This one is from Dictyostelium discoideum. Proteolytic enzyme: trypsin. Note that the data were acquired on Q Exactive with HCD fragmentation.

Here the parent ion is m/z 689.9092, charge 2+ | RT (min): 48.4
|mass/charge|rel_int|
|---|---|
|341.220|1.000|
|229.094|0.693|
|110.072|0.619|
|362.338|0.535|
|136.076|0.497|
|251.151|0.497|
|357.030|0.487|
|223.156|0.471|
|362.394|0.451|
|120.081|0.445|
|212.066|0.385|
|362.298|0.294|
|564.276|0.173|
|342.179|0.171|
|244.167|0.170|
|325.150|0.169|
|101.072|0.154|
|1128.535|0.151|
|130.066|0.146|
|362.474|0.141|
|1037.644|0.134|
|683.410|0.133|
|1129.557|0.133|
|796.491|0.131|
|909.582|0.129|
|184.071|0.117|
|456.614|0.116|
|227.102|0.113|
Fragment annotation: {"244.167": "y2", "341.220": "y3", "683.410": "y7", "796.491": "y8", "909.582": "y9", "1037.644": "y10", "229.094": "b2", "342.179": "b3", "212.066": "b2-NH3", "325.150": "b3-NH3", "101.072": "Imm-Q"}
Best candidate: NNIQLILGTAPPK
How sure: 99%
Formula: C62H107N17O18
Calculated monoisotopic mass: 1377.7980 Da
Mass error: +4.2 ppm
Matched intensity: 38%
Cleavages seen: 7 of 12
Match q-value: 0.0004
Protein: Calcium load-activated calcium channel homolog (tmco1, Q54TU8)
Position in protein: 158-170
Order not shown by the fragments: L7-A10, P12-K13